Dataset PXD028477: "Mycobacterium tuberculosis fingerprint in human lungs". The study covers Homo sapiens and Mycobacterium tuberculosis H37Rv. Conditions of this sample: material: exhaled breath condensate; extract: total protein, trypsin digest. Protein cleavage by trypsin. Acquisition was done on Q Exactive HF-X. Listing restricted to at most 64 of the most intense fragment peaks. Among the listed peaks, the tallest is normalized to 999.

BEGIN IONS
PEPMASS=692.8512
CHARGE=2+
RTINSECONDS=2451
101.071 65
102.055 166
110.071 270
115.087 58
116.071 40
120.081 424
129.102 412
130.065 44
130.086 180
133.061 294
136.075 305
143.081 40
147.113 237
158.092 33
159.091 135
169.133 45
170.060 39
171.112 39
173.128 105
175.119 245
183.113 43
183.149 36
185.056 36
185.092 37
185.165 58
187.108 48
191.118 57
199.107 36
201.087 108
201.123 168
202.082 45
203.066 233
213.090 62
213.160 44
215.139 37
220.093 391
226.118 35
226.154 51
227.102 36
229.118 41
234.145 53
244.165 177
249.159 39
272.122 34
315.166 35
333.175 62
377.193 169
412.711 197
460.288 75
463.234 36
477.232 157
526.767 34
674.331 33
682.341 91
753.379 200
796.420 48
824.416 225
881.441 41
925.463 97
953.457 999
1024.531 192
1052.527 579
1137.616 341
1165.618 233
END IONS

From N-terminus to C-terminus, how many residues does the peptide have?
14 residues.

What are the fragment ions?
| m/z | ion |
|---|---|
| 953.457 | b10+ |
| 1052.527 | b11+ |
| 220.093 | y2+ |
| 1137.616 | a12+ |
| 133.061 | y1+ |
| 1165.618 | b12+ |
| 203.066 | y2-NH3+ |
| 824.416 | b9+ |
| 753.379 | b8+ |
| 412.711 | b9++ |
| 1024.531 | a11+ |
| 377.193 | b8++ |
| 201.123 | IS internal |
| 102.055 | imm E |
| 477.232 | b10++ |
| 159.091 | imm W |
| 201.087 | AE internal |
| 173.128 | IS-CO internal |
| 925.463 | a10+ |
| 682.341 | b7+ |
| 333.175 | y3+ |
| 115.087 | AA-CO internal |
| 185.165 | VI-CO internal |
| 796.420 | a9+ |
| 202.082 | y2-H2O+ |
| 213.160 | VI internal |
| 183.113 | IS-H2O internal |
| 229.118 | EV internal |
| 143.081 | AA internal |
| 315.166 | y3-H2O+ |
| 526.767 | b11++ |
| 272.122 | AAE internal |

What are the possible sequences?
RGPGGAWAAEVISN
Reliability: very high

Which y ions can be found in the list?
y1, y2 and y3.